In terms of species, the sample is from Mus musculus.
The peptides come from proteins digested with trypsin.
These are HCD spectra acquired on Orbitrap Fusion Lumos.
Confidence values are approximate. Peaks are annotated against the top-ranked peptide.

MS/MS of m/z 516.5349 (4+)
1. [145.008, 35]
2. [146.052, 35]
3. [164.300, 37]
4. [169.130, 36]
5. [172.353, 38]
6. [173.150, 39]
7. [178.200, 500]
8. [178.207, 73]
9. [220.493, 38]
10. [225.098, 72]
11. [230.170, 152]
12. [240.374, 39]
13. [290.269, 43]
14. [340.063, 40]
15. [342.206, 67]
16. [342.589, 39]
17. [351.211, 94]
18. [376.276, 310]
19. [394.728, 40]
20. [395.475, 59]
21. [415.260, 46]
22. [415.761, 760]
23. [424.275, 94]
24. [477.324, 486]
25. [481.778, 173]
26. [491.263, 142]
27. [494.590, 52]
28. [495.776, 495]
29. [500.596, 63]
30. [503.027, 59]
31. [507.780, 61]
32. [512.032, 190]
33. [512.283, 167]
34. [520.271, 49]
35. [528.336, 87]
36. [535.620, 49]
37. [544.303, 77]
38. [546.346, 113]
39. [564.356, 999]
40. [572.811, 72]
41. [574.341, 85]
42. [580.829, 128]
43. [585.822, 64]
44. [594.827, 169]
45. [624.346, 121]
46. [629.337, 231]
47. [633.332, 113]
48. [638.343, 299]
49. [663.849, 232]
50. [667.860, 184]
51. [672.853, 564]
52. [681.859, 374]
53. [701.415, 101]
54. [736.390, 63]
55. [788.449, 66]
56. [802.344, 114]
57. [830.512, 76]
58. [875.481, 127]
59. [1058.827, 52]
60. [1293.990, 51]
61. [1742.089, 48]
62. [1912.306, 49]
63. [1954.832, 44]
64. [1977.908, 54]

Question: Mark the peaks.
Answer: 376.276 y1, 477.324 y2, 564.356 y3, 701.415 y4, 351.211 y4²⁺, 788.449 y5, 394.728 y5²⁺, 875.481 y6, 830.512 b3, 415.761 b3²⁺, 495.776 b4²⁺, 544.303 b5²⁺, 594.827 b6²⁺, 638.343 b7²⁺, 681.859 b8²⁺, 500.596 b9³⁺, 546.346 y3-H2O, 342.206 y4-H2O²⁺, 585.822 b6-H2O²⁺, 629.337 b7-H2O²⁺, 672.853 b8-H2O²⁺, 512.032 prec-H2O⁴⁺, 512.283 prec-NH3⁴⁺, 225.098 int SH, 230.170 whole tag

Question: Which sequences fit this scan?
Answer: [+229.1629]-K[+229.1629]QDC[+57.0215]PTSSHSTK[+229.1629]
Conf.: very strong
Close rivals: none found

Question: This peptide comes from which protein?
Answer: Synergin, gamma (Synrg, V9GX40), residues 192 to 203.

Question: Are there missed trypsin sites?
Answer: The number of missed sites is 1: after K1.

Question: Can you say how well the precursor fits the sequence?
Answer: Theory gives m/z 516.5344; the error is then +0.9 ppm.

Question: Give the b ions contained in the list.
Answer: b3, b4, b5, b6, b7, b8 and b9.